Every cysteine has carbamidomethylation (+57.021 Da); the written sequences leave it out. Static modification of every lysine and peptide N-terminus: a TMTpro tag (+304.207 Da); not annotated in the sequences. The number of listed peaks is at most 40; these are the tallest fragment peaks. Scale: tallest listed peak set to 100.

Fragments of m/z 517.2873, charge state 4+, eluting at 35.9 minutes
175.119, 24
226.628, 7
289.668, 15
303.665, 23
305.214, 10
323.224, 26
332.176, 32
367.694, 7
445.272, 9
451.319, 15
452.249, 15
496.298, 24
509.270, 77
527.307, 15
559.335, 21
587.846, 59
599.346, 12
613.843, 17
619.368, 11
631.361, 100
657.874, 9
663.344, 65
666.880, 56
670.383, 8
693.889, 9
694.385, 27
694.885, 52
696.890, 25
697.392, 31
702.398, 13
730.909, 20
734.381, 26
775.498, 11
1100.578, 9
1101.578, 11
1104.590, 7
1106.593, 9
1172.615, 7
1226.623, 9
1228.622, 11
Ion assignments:
  451.32 y1
  775.50 y4
  559.34 y7++
  587.85 y8++
  631.36 y9++
  666.88 y10++
  702.40 y11++
  730.91 y12++
  452.25 b1
  509.27 b2
  663.34 b4
  734.38 b5
  657.87 y10-H2O++
  693.89 y11-NH3++
  445.27 b2-CH4SO
  599.35 b4-CH4SO
  670.38 b5-CH4SO
  305.21 tag ion
Likeliest peptide: M[+15.9949]GPGAASGGERPNLK
Match probability: 0.99
Modifications: oxidation on M1; Precursor mass error: -1.7 ppm; Matched intensity: 57%; Neutral mass: 2065.120 Da; Order taken from the database: G9-R11, P12-L14

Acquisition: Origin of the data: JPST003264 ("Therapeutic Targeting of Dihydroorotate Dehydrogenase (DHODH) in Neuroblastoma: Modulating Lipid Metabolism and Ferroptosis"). The sample was sourced from Homo sapiens. Conditions of this sample: strain: SK-N-BE(2)C; material: cells; medium: DMEM with 10% fetal bovine serum; mixed conditions: Regorafenib vs DMSO vehicle, DHODH shRNA knockdown vs LacZ control; fraction: fraction 7. The proteins were cleaved with trypsin. Mass spectrometer Orbitrap Fusion Lumos, fragmentation HCD.